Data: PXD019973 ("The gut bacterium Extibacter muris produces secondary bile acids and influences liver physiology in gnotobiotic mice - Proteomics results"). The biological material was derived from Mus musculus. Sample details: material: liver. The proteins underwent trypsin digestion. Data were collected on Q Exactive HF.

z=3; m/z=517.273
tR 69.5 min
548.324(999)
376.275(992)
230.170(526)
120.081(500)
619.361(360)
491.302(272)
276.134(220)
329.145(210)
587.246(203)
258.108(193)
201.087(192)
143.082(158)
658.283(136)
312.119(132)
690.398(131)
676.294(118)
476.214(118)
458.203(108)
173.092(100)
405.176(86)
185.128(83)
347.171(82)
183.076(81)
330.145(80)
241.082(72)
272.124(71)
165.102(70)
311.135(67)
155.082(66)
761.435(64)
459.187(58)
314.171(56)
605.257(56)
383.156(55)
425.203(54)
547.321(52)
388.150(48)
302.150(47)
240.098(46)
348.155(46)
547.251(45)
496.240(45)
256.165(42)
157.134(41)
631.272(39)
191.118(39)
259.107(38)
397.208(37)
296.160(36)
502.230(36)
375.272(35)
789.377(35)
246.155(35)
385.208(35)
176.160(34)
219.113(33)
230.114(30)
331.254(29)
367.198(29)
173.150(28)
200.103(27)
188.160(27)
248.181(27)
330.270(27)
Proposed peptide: EAFQEALAAAGDK(tmt)
Estimated confidence: confident
Backbone bonds with an ion: 11 of 12
Protein: Thioredoxin (Txn, P10639)
Fragment ions: 548.324 [y3]; 376.275 [y1]; 230.170 [tag ion]; 120.081 [Imm-F]; 619.361 [y4]; 491.302 [y2]; 276.134 [FQ internal]; 329.145 [QEA internal]; 587.246 [b5-H2O]; 258.108 [QE internal]; 201.087 [b2]; 143.082 [AA internal]; 658.283 [b6-H2O]; 690.398 [y5]; 676.294 [b6]; 476.214 [b4]; 458.203 [b4-H2O]; 173.092 [a2]; 405.176 [FQE internal]; 185.128 [AL internal]; 347.171 [AFQ internal]; 183.076 [b2-H2O]; 330.145 [b3-H2O]; 311.135 [QEA-H2O internal]; 761.435 [y6]; 459.187 [b4-NH3]; 314.171 [EAL internal]; 605.257 [b5]; 240.098 [QE-H2O internal]; 348.155 [b3]; 256.165 [ALA internal]; 157.134 [AL-CO internal]; 191.118 [AF-CO internal]; 296.160 [EAL-H2O internal]; 789.377 [b7]; 246.155 [y2 2+]; 385.208 [EALA internal]; 219.113 [AF internal]; 230.114 [QE-CO internal]; 200.103 [AAG internal]